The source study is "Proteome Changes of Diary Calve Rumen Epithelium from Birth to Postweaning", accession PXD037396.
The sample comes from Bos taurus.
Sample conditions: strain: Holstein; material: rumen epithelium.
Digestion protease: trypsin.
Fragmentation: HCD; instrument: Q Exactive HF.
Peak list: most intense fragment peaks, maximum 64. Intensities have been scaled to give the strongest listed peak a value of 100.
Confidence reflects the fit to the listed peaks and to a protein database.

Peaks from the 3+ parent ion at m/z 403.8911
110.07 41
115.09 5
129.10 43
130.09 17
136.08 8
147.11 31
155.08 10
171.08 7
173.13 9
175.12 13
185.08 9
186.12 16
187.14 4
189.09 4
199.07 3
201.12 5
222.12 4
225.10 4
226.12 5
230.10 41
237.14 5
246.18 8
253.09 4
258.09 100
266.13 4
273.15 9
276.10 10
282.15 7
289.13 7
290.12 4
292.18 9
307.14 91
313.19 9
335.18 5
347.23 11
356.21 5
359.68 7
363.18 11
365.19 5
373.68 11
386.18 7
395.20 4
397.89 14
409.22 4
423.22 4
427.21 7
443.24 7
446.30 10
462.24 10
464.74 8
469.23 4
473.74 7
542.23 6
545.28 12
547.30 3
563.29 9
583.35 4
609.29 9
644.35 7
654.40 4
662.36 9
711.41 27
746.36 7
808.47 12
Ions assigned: 129.10 (y1-H2O), 110.07 (immonium H), 147.11 (y1), 711.41 (y7), 130.09 (y1-NH3), 397.89 (p-H2O 3+), 808.47 (y8), 373.68 (b8-H2O 2+), 363.18 (int(PGAH)), 347.23 (y3), 446.30 (y4), 462.24 (int(PGAHV)), 292.18 (y5 2+), 609.29 (b7-H2O), 563.29 (int(PGAHVT)), 246.18 (y2), 473.74 (b10-H2O 2+), 746.36 (b8-H2O), 356.21 (y7 2+), 226.12 (int(PGA)), 365.19 (int(GAHV)), 583.35 (y5), 654.40 (y6), 189.09 (a2), 409.22 (int(AHVT)), 266.13 (int(GAH)), 423.22 (b9-H2O 2+), 199.07 (b2-H2O)
Candidate peptides:
1) ESGKPGAHVTVK - 0.99
Modified residues: none
Chemical formula: C52H88N16O17
Precursor error: +0.1 ppm
Cleavages seen: 8 of 11
Neutral mass: 1208.651 Da
Cleavage: one end was not made by the enzyme
Order not shown by the fragments: E1-K4